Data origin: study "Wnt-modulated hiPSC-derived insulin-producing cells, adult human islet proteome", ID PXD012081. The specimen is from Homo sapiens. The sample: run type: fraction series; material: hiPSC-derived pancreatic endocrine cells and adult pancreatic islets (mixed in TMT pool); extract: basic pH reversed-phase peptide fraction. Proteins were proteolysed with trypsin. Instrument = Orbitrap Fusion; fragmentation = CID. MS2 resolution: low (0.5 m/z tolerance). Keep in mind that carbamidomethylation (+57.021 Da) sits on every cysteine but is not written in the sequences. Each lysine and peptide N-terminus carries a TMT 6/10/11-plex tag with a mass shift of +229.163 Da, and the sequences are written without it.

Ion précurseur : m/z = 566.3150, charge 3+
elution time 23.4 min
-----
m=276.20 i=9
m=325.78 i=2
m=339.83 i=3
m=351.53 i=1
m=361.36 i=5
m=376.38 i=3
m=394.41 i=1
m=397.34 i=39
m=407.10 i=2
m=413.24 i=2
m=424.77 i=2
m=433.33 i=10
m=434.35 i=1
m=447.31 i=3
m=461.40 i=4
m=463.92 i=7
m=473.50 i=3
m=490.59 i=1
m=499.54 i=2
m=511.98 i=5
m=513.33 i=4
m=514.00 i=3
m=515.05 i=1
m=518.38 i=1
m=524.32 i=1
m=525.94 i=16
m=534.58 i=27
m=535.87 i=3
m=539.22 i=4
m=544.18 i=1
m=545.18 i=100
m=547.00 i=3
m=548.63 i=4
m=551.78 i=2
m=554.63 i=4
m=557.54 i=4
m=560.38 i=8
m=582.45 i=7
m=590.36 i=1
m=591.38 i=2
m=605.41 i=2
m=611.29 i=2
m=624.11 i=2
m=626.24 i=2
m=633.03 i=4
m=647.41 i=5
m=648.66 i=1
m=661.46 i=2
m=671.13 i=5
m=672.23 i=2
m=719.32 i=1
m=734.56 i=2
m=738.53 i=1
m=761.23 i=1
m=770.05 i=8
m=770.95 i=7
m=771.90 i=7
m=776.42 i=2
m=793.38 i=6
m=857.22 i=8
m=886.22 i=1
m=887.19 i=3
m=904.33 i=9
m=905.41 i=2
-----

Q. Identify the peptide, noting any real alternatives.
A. RYEDQELTGK (99%)

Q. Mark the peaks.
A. y1 = 376.38, y2 = 433.33, y4 = 647.41, b4 = 793.38, b4++ = 397.34, b5++ = 461.40, b6++ = 525.94, b7++ = 582.45, y6 or b5-NH3 = 904.33, prec-H2O+++ = 560.38, y2 isotope = 434.35

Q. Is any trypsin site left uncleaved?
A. Uncut after R1; total 1.

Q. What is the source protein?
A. Tyrosine-protein kinase BAZ1B (BAZ1B, Q9UIG0), residues 579 to 588.